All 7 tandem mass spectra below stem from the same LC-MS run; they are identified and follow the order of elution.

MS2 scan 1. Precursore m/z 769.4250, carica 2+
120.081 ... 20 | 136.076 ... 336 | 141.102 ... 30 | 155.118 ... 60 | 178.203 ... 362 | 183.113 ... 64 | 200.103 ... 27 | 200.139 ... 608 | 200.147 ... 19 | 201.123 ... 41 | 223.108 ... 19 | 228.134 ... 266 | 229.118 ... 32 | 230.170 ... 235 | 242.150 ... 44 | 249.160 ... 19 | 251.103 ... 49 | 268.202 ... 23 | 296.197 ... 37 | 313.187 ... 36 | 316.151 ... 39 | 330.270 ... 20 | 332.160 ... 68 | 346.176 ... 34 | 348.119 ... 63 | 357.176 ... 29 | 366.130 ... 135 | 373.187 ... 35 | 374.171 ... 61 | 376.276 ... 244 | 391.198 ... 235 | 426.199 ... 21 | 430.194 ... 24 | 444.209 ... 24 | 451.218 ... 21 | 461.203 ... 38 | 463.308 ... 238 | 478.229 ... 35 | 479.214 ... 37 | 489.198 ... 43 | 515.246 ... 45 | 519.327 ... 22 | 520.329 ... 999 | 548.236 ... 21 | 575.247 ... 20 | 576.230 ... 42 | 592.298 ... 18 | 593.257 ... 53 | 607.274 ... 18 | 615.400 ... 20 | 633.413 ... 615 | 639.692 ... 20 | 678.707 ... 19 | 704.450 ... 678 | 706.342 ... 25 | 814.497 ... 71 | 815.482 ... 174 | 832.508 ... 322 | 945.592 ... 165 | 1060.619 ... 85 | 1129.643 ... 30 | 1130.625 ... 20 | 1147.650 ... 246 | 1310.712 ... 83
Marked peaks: 136.08 -> immonium Y | 200.10 -> int QA | 200.14 -> a2 | 201.12 -> int DL-CO | 223.11 -> int YS-CO | 228.13 -> b2 | 229.12 -> int DL | 230.17 -> whole tag | 242.15 -> int LQ | 251.10 -> int YS | 313.19 -> int LQA | 316.15 -> int SDL | 348.12 -> int YSD-H2O | 357.18 -> int DLQ | 366.13 -> int YSD | 373.19 -> b3-H2O | 374.17 -> b3-NH3 | 376.28 -> y1 | 391.20 -> b3 | 444.21 -> int SDLQ | 461.20 -> b4-NH3 | 463.31 -> y2 | 478.23 -> b4 | 479.21 -> int LYSD | 520.33 -> y3 | 575.25 -> b5-H2O | 576.23 -> b5-NH3 | 593.26 -> b5 | 615.40 -> y4-H2O | 633.41 -> y4 | 704.45 -> y5 | 706.34 -> b6 | 814.50 -> y6-H2O | 815.48 -> y6-NH3 | 832.51 -> y6 | 945.59 -> y7 | 1060.62 -> y8 | 1129.64 -> y9-H2O | 1130.63 -> y9-NH3 | 1147.65 -> y9 | 1310.71 -> y10
Call: NLYSDLQALGSK[TMT6plex] (very high)

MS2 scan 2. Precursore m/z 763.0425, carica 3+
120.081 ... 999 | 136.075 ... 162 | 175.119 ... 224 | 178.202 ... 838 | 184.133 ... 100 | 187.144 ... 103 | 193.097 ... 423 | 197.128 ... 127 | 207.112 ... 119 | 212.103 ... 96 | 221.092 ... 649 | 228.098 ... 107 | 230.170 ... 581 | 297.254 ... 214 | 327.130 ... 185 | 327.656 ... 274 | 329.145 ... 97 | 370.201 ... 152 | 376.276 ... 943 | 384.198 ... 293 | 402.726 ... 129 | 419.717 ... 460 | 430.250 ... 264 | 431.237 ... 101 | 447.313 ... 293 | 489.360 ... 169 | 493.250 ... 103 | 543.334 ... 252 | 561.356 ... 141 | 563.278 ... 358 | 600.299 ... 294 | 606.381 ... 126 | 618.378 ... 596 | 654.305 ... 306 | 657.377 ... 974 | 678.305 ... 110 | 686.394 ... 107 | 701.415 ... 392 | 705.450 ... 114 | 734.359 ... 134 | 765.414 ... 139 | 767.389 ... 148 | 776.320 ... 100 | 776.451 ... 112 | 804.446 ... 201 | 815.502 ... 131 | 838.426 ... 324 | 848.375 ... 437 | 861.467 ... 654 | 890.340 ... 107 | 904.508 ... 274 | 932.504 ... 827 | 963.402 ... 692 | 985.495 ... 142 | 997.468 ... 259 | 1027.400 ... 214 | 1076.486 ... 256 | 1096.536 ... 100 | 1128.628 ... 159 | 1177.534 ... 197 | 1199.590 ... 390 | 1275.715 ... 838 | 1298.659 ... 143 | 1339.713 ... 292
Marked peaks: 120.08 -> immonium F | 175.12 -> y1 | 230.17 -> whole tag | 430.25 -> b2 | 543.33 -> b3 | 563.28 -> y5 | 657.38 -> b4 | 678.31 -> y6 | 776.45 -> a5 | 804.45 -> b5 | 848.38 -> y8-CH4SO | 861.47 -> b6 | 904.51 -> a7 | 932.50 -> b7 | 963.40 -> y9-CH4SO | 1027.40 -> y9 | 1076.49 -> y10-CH4SO | 1128.63 -> b9-H2O | 1177.53 -> y11-CH4SO
Call: [TMT6plex]-AELNFGAITLN[Deamidated]SM[Oxidation]DATSER selected as M+1 (high)

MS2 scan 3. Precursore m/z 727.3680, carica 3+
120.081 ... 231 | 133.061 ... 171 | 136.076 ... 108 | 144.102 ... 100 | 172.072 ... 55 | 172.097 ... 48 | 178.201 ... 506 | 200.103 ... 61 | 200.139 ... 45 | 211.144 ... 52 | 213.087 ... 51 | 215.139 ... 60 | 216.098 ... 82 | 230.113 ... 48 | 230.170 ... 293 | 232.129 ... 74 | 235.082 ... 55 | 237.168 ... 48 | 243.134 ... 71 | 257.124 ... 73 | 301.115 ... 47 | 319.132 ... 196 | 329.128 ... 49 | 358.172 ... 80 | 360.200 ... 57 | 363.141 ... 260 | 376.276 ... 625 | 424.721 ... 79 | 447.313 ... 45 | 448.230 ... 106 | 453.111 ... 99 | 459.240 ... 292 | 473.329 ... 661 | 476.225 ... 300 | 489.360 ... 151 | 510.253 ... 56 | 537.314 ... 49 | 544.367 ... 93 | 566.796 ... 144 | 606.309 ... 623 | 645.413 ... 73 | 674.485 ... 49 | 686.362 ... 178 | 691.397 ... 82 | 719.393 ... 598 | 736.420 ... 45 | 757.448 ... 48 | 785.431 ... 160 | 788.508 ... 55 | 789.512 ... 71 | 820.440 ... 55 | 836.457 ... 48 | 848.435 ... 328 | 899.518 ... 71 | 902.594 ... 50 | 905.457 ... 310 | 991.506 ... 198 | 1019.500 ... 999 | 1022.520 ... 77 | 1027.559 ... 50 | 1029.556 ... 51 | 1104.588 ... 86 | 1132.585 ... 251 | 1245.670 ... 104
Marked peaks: 120.08 -> immonium F | 133.06 -> y1 | 230.11 -> int TGA | 230.17 -> whole tag | 232.13 -> y2 | 257.12 -> int GAQ | 301.12 -> int EGN | 358.17 -> int TGAQ | 459.24 -> b3 | 606.31 -> b4 | 691.40 -> a5 | 719.39 -> b5 | 820.44 -> a6 | 848.44 -> b6 | 905.46 -> b7 | 991.51 -> a8 | 1019.50 -> b8 | 1104.59 -> a9 | 1132.59 -> b9 | 1245.67 -> b10
Call: [TMT6plex]-GGDFLEGNIITGAQMSQVN (very high)

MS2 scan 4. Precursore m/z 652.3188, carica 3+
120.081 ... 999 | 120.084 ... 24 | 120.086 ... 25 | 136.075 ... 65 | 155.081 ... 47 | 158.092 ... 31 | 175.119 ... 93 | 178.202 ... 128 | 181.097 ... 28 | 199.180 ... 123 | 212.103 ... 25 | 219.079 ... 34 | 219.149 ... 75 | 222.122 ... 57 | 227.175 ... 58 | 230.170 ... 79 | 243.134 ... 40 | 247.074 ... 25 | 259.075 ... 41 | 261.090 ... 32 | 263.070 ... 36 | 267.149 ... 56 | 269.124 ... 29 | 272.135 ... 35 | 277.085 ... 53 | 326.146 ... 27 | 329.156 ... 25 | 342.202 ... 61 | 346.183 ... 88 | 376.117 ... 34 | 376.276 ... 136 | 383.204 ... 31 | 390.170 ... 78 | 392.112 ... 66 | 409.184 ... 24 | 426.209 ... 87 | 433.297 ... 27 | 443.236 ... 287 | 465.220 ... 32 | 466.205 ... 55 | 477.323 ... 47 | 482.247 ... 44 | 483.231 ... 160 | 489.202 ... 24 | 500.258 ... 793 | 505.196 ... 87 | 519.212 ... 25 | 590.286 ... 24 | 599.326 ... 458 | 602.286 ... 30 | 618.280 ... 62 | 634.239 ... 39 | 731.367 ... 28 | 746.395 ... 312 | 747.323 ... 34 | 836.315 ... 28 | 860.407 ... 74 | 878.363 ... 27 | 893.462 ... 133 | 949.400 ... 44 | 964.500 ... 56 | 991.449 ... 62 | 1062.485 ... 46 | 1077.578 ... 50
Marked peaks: 120.08 -> immonium F | 155.08 -> int GP | 158.09 -> y1-NH3 | 175.12 -> y1 | 199.18 -> a2 | 212.10 -> int GPG | 222.12 -> y4++ | 227.18 -> b2 | 243.13 -> int EL | 259.08 -> int M[Oxidation]E-H2O | 261.09 -> int EM | 263.07 -> int DM[Oxidation] | 269.12 -> int PGN | 272.14 -> y2-NH3 | 277.09 -> int M[Oxidation]E | 326.15 -> int GPGN | 329.16 -> y3-NH3 | 342.20 -> b3 | 346.18 -> y3 | 390.17 -> int M[Oxidation]EL | 392.11 -> int DM[Oxidation]E | 426.21 -> y4-NH3 | 443.24 -> y4 | 483.23 -> y5-NH3 | 500.26 -> y5 | 505.20 -> int LDM[Oxidation]E | 519.21 -> int M[Oxidation]ELE | 590.29 -> a5 | 599.33 -> y6 | 618.28 -> b5 | 731.37 -> b6 | 746.40 -> y7 | 860.41 -> b7 | 893.46 -> y8 | 964.50 -> y9 | 991.45 -> b8 | 1062.49 -> b9
Call: LLDM[Oxidation]ELEMAFFVGPGNR (very high)

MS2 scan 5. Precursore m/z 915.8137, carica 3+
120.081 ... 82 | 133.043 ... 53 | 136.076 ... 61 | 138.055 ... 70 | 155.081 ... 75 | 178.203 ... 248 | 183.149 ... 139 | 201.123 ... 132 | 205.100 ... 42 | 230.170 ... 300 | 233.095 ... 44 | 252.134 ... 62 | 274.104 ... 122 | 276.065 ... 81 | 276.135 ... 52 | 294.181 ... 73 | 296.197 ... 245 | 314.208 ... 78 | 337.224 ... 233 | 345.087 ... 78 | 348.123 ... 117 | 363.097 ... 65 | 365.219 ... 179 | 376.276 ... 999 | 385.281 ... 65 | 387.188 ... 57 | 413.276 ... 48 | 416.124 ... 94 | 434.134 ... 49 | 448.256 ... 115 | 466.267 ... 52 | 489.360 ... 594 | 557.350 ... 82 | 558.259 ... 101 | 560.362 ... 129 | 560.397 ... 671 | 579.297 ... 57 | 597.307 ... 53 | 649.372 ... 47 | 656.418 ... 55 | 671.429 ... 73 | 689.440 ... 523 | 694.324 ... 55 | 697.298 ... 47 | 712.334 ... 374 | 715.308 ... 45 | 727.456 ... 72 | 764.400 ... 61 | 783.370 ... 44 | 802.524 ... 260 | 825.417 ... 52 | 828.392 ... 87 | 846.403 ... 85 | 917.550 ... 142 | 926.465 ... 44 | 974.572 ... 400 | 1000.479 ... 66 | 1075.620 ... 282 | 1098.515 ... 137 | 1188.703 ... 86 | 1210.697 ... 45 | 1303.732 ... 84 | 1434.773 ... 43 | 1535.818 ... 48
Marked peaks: 133.04 -> immonium C(cam) | 155.08 -> int PG | 201.12 -> b2 | 205.10 -> int TM-CO | 230.17 -> whole tag | 233.10 -> int TM | 252.13 -> int PGP | 274.10 -> int DSA | 276.07 -> int C[Carbamidomethyl]D | 296.20 -> b3-H2O | 314.21 -> b3 | 345.09 -> int C[Carbamidomethyl]DS-H2O | 348.12 -> int TMD | 363.10 -> int C[Carbamidomethyl]DS | 365.22 -> int PGPI | 376.28 -> y1 | 385.28 -> a4 | 387.19 -> int DLTG | 413.28 -> b4 | 434.13 -> int C[Carbamidomethyl]DSA | 466.27 -> int PGPIT | 489.36 -> y2 | 558.26 -> int PITMD | 560.40 -> y3 | 597.31 -> int PGPITM | 671.43 -> y4-H2O | 689.44 -> y4 | 802.52 -> y5 | 828.39 -> b8-H2O | 846.40 -> b8 | 917.55 -> y6 | 974.57 -> y7 | 1000.48 -> b10 | 1075.62 -> y8 | 1188.70 -> y9 | 1303.73 -> y10 | 1434.77 -> y11 | 1535.82 -> y12
Call: LSLVC[Carbamidomethyl]DSAPGPITMDLTGDLEALK[TMT6plex] (very high)

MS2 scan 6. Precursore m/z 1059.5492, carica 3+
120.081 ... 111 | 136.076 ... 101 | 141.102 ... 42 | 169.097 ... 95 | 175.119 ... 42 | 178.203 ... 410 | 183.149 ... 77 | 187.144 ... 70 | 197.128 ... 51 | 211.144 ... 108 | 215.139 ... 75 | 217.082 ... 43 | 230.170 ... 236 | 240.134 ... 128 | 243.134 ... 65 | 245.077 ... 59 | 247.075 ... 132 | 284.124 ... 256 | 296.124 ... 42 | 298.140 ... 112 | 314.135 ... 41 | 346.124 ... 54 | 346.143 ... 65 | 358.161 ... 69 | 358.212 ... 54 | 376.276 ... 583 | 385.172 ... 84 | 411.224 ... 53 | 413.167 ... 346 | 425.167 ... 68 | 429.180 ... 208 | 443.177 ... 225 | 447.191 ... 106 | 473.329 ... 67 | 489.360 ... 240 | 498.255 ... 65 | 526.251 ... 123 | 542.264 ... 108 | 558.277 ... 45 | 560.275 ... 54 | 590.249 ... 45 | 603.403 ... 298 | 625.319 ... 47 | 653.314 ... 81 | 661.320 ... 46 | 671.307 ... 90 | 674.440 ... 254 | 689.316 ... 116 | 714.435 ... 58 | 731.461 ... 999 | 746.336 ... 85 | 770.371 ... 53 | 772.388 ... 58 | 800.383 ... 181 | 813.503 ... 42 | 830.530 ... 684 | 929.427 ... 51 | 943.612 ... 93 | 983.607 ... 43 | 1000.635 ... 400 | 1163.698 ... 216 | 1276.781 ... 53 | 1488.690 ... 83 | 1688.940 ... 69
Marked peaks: 120.08 -> immonium F | 136.08 -> immonium Y | 141.10 -> int PA-CO | 169.10 -> int PA | 183.15 -> int PL-CO | 187.14 -> int TI-CO | 197.13 -> int TI-H2O | 211.14 -> int PL | 215.14 -> int TI | 217.08 -> int SE | 230.17 -> whole tag | 243.13 -> int IE | 245.08 -> int DE | 247.08 -> b2 | 284.12 -> int PAD | 296.12 -> int EPS-H2O | 314.14 -> int EPS | 346.12 -> int SEE | 346.14 -> b3 | 358.16 -> int DEL | 358.21 -> int PLF | 376.28 -> y1 | 413.17 -> int PADE | 429.18 -> b4-H2O | 443.18 -> int EPSE | 447.19 -> b4 | 489.36 -> y2 | 526.25 -> int PADEL | 542.26 -> b5-H2O | 560.28 -> b5 | 603.40 -> y3 | 653.31 -> int PSEEPL | 661.32 -> a6 | 671.31 -> b6-H2O | 674.44 -> y4 | 689.32 -> b6 | 714.44 -> y5-NH3 | 731.46 -> y5 | 813.50 -> y6-NH3 | 830.53 -> y6 | 943.61 -> y7 | 983.61 -> y8-NH3 | 1000.64 -> y8 | 1163.70 -> y9 | 1276.78 -> y10 | 1488.69 -> b13 | 1688.94 -> y14
Call: MDVTIEPSEEPLFPADELYGIVGANLK[TMT6plex] (very high)

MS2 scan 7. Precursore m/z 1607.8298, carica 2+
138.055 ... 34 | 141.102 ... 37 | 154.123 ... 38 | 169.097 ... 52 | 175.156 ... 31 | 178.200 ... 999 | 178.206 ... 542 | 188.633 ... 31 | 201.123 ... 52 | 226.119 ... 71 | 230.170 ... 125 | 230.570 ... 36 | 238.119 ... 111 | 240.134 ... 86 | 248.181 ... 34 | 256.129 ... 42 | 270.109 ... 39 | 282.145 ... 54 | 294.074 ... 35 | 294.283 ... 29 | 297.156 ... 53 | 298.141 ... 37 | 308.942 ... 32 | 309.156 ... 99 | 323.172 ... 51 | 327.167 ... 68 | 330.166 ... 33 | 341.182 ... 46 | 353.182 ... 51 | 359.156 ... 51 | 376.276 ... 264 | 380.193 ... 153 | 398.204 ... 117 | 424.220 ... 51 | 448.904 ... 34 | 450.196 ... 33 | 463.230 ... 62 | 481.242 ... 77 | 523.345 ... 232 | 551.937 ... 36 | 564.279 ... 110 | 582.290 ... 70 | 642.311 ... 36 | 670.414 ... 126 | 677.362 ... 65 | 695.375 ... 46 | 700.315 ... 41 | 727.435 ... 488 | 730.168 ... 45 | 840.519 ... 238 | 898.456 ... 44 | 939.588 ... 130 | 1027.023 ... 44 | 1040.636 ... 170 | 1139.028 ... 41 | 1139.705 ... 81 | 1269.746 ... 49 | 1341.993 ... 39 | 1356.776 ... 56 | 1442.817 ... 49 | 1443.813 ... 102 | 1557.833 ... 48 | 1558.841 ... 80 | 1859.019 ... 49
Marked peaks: 141.10 -> int PA-CO | 169.10 -> int PA | 201.12 -> int LS | 226.12 -> int GPA | 230.17 -> whole tag | 238.12 -> b3-H2O | 240.13 -> int PAA | 256.13 -> b3 | 297.16 -> int GPAA | 309.16 -> b4-H2O | 327.17 -> b4 | 330.17 -> int ESL | 341.18 -> int PAAT | 359.16 -> int DTAA | 376.28 -> y1 | 380.19 -> b5-H2O | 398.20 -> b5 | 481.24 -> b6-H2O | 523.35 -> y2 | 582.29 -> b7-H2O | 670.41 -> y3 | 695.38 -> b8-H2O | 727.44 -> y4 | 840.52 -> y5 | 939.59 -> y6 | 1040.64 -> y7 | 1139.71 -> y8 | 1442.82 -> y11 | 1557.83 -> y12 | 1558.84 -> y12 M+1
Call: TGPAATTLSDTAAAESLVDSSEVTVIGFFK[TMT6plex] (high)

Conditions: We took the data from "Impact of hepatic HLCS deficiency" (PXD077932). The biological material was derived from Mus musculus. Conditions of this sample: run type: fraction series; material: liver; genotype: Hlcs floxed; time: 24 h fasted; tmt mix: eGFP-injected control and iCre-injected Hlcs liver knockout; fraction: 1. The peptides come from proteins digested with trypsin. Which instrument and fragmentation? Orbitrap Fusion Lumos and HCD.